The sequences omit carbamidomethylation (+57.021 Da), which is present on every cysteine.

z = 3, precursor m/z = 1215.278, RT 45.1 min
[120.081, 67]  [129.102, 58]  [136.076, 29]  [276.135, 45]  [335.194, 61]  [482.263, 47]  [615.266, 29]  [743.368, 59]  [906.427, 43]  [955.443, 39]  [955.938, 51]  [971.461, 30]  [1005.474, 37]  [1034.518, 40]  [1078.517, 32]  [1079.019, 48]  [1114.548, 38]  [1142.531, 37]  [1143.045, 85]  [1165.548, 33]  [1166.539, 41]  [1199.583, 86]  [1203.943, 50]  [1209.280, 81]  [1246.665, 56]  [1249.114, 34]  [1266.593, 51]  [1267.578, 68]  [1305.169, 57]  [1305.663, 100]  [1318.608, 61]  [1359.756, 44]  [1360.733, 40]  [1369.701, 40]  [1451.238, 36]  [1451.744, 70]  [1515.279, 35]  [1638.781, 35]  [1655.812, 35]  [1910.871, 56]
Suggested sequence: VADEAEKYKLVLGAFVGGSAGN[+0.9840]SLTGHNNNFFSTK
Match confidence: 95%
Close rivals: nothing close
Modifications: deamidation on N22 | Intensity explained: 75% | From protein: Ficolin-1 (FCN1, O00602)
Matched peaks:
imm(F): 120.081
y(1)-H2O: 129.102
imm(Y): 136.076
int. GAF: 276.135
y(3): 335.194
y(4): 482.263
b(6): 615.266
b(7): 743.368
b(8): 906.427
y(19) 2+: 955.938
y(8): 971.461
y(20) 2+: 1005.474
b(9): 1034.518
y(21) 2+: 1079.019
y(23) 2+: 1143.045
y(10): 1165.548
y(24) 2+: 1199.583
parent-H2O 3+: 1209.280
b(11): 1246.665
y(25) 2+: 1249.114
y(11): 1266.593
y(26) 2+: 1305.663
b(12): 1359.756
y(27) 2+: 1369.701
b(29) 2+: 1451.238
b(29) 2+ M+1: 1451.744
y(29) 2+: 1515.279
y(15): 1638.781
y(19): 1910.871

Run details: This one is from Homo sapiens. Digested with trypsin. Spectra were acquired by HCD fragmentation.